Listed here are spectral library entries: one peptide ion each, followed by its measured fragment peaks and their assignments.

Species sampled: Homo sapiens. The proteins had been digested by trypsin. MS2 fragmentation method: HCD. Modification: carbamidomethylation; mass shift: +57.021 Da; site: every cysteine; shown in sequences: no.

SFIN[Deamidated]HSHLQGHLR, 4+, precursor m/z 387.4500
[
110.071: 29 "imm. H"
111.044: 12
120.081: 43 "imm. F"
129.055: 35
129.063: 4
129.102: 11
136.076: 4
147.065: 41
156.077: 4
157.133: 6
162.091: 13
167.054: 9
173.128: 13
175.119: 16 "y1"
201.123: 6
207.113: 97 "a2"
225.098: 26 "int. HS"
233.165: 12
235.107: 6 "b2"
237.149: 4
239.160: 5
250.986: 9
253.093: 5 "int. N[Deamidated]H"
283.024: 5
284.008: 5
285.009: 12
299.062: 13
329.016: 6
338.182: 4 "int. SHL"
344.995: 12
355.069: 100
360.939: 10
362.197: 17 "y9 3+"
369.940: 26
371.101: 21
371.227: 10
377.721: 5
378.221: 11
389.193: 4
394.535: 12
400.539: 10 "y10 3+"
430.747: 5 "y7 2+"
432.231: 5
472.289: 11
473.289: 15
474.260: 19 "y8 2+"
482.282: 23 "y4"
542.790: 17 "y9 2+"
548.355: 5
559.286: 4
572.355: 6
582.790: 5
588.340: 11
591.300: 26 "y10-H2O 2+"
600.303: 41 "y10 2+"
610.337: 23 "y5"
635.387: 16
723.424: 17 "y6"
860.482: 6 "y7"
947.521: 5 "y8"
948.507: 5
989.385: 4
1018.212: 4
1453.755: 4
]
Match probability: 0.99

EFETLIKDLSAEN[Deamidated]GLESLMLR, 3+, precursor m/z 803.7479
[
101.071: 6
102.055: 37 "a1"
104.053: 12 "imm. M"
110.071: 13
120.081: 40 "imm. F"
129.102: 36
130.065: 6
136.076: 21
159.077: 6 "int. SA"
159.091: 13
175.119: 55 "y1"
201.087: 6 "int. AE"
201.123: 13 "int. LS"
215.139: 15 "int. TL"
229.118: 6 "int. DL"
231.114: 33
243.132: 10 "int. LE"
249.123: 53 "a2"
259.107: 19 "b2-H2O"
272.171: 13
277.119: 22 "b2"
288.203: 16 "y2"
326.171: 6
369.177: 13
388.148: 9 "b3-H2O"
400.264: 7
419.242: 20 "y3"
458.170: 6
471.187: 19
489.197: 24 "b4-H2O"
515.282: 13
532.326: 14 "y4"
584.272: 23
602.278: 22 "b5-H2O"
619.359: 83 "y5"
620.282: 10 "b5"
644.321: 11
715.361: 12 "b6-H2O"
730.387: 14 "y6-H2O"
741.878: 7
748.400: 100 "y6"
750.395: 7
797.918: 20
838.929: 6 "y15 2+"
861.486: 22 "b7"
861.944: 12
862.458: 16
867.293: 13
910.450: 14
918.509: 55 "y8"
918.972: 29
919.491: 31
958.484: 15 "b8-H2O"
966.996: 9
975.511: 19
976.502: 21 "b8"
1016.518: 6 "y9-NH3"
1025.044: 18
1032.547: 20
1033.537: 51 "y9"
1049.406: 20
1089.569: 13 "b9"
1144.559: 12 "y10-H2O"
1162.587: 21 "y10"
]
Match probability: 0.99